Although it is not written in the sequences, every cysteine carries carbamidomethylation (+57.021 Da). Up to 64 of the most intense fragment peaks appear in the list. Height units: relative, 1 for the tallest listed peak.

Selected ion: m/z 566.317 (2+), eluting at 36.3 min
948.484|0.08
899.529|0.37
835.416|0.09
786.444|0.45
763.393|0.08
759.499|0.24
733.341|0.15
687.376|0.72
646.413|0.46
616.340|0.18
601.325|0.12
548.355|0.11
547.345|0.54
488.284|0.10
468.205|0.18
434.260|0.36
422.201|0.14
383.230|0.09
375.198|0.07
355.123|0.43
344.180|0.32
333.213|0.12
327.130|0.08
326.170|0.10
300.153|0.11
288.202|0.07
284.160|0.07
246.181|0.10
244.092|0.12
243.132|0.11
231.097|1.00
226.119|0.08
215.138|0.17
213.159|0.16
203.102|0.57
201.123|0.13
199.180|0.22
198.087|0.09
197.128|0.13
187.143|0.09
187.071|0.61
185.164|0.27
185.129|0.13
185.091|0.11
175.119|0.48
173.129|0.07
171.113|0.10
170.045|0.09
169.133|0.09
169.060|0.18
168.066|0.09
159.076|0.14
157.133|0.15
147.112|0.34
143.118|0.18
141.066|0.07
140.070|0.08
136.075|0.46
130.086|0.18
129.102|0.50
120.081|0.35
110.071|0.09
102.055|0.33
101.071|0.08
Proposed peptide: Q[Deamidated]GGELVITSVK
Reliability: high, 99%
Theoretical neutral mass: 1130.6183 Da
Intensity explained: 36%
Cleavages seen: 9 of 10
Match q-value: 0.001
Protein match: Secreted frizzled-related protein 2 (SFRP2, Q96HF1)
Protein's organism: Homo sapiens
Order not fixed by the main ion series: Q1-G2
Explained peaks: a1 102.06, y1-H2O 129.10, y1-NH3 130.09, y1 147.11, a2 159.08, b2-H2O 169.06, b2-NH3 170.05, b2 187.07, b3 244.09, y2 246.18, internal-GEL 300.15, y3 333.21, b4-H2O 355.12, y4 434.26, b5-H2O 468.21, y5 547.35, y6 646.41, y7 759.50

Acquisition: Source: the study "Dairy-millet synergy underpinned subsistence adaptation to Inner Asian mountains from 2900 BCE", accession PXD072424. The sample was prepared from Homo sapiens. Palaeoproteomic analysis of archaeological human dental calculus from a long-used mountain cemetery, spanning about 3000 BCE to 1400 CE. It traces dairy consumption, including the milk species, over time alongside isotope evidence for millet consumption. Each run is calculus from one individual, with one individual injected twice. Recorded for this sample: material: dental calculus; extract: EDTA demineralization, FASP tryptic digest. Proteins were subjected to digestion with trypsin. Instrument: Q Exactive HF.